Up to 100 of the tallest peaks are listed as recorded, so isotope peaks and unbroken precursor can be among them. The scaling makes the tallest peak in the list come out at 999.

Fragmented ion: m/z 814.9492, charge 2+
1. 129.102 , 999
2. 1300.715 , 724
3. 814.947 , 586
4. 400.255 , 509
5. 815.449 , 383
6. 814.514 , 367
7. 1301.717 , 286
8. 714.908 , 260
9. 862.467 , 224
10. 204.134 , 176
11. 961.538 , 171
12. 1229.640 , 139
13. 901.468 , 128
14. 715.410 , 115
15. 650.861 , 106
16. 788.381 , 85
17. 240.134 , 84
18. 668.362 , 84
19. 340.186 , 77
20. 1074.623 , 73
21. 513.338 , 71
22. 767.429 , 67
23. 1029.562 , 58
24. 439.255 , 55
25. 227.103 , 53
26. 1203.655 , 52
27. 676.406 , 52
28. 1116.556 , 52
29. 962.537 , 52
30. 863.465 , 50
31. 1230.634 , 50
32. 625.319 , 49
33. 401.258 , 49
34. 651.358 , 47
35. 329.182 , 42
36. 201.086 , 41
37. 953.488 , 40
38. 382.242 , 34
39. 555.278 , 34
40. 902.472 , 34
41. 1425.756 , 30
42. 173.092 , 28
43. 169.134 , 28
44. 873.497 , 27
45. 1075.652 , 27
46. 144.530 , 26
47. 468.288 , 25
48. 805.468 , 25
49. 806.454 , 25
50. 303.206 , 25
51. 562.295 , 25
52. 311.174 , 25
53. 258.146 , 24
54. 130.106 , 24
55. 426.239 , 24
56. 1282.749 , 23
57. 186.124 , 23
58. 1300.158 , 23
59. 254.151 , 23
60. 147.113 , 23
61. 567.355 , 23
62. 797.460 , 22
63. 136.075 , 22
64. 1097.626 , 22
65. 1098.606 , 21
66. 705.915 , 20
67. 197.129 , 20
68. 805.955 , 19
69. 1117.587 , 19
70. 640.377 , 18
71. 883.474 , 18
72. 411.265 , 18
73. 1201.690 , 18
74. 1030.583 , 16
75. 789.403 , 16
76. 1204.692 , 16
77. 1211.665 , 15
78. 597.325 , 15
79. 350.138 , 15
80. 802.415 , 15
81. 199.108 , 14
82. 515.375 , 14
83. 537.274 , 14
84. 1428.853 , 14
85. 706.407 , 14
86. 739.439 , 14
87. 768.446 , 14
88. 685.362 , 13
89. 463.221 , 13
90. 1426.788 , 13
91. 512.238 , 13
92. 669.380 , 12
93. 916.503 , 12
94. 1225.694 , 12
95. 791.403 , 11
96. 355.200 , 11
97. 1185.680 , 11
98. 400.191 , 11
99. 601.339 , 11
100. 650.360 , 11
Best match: AEKPEIVGEYLPVGK, 0.99
PTMs: none | Backbone bonds with an ion: 12 of 14 | Protein: Uncharacterized protein (Amuc_0476, B2UNU4) | Position in protein: 74-88 | Measured neutral mass: 1627.884 Da | Peptide ends: one end was not made by the enzyme
Labelled peaks:
- 147.113: y1+
- 204.134: y2+
- 303.206: y3+
- 400.255: y4+
- 513.338: y5+
- 676.406: y6+
- 862.467: y8+
- 961.538: y9+
- 1074.623: y10+
- 1203.655: y11+
- 1300.715: y12+
- 650.861: y12++
- 714.908: y13++
- 201.086: b2+
- 329.182: b3+
- 426.239: b4+
- 555.278: b5+
- 668.362: b6+
- 767.429: b7+
- 953.488: b9+
- 1116.556: b10+
- 1229.640: b11+
- 1425.756: b13+
- 129.102: y1-H2O+
- 186.124: y2-H2O+
- 382.242: y4-H2O+
- 311.174: b3-H2O+
- 173.092: a2+
- 739.439: a7+
- 814.947: parent++
- 169.134: internal PV-CO
- 197.129: internal PV
- 199.108: internal PE-CO
- 227.103: internal PE
- 240.134: internal EK-H2O
- 254.151: internal PVG
- 258.146: internal EK
- 340.186: internal PEI
- 355.200: internal EKP
- 439.255: internal PEIV
- 463.221: internal GEYL
- 625.319: internal PEIVGE
- 136.075: imm. Y
- 130.106: y1-H2O+ M+1
- 401.258: y4+ M+1
- 651.358: y12++ M+1
- 715.410: y13++ M+1
- 815.449: parent++ M+1
- 863.465: y8+ M+1
- 962.537: y9+ M+1
- 1230.634: b11+ M+1
- 1301.717: y12+ M+1

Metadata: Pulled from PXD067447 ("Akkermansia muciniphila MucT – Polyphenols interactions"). Taxon: Akkermansia muciniphila ATCC BAA-835. Proteins were proteolysed with trypsin. The peptide ions were fragmented by HCD; the mass spectrometer was Orbitrap Exploris 480.